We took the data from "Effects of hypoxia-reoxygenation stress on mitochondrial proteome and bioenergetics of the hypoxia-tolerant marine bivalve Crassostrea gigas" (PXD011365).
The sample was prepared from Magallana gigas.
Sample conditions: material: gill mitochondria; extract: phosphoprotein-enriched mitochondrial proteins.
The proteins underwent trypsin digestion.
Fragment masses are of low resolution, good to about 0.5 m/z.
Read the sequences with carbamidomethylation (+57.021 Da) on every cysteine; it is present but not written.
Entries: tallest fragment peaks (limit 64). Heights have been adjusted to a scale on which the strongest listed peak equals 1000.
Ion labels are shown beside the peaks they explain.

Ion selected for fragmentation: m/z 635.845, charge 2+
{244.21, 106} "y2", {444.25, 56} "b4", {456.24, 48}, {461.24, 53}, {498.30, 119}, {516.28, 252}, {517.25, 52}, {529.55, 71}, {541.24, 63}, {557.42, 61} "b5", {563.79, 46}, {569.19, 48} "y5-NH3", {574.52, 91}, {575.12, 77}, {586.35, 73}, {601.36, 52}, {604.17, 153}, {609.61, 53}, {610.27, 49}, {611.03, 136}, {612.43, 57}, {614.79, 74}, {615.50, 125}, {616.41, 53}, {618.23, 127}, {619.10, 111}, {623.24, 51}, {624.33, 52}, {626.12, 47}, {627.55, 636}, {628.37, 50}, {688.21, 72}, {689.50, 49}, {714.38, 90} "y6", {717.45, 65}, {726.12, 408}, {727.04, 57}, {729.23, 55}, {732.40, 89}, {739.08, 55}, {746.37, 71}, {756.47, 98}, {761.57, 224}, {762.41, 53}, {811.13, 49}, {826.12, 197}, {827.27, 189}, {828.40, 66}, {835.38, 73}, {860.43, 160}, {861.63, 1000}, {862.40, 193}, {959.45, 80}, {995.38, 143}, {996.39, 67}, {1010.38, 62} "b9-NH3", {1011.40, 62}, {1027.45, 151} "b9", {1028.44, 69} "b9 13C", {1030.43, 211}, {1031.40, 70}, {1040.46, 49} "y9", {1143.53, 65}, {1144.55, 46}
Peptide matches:
- VMNVLQNDIPK	confident, 99%
Modified residues: none | Elemental formula: C55H95N15O17S | Bonds covered: 4 of 10 | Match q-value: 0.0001 | Residues the ladder does not order: V1-M2, N3-V4, Q6-I9, P10-K11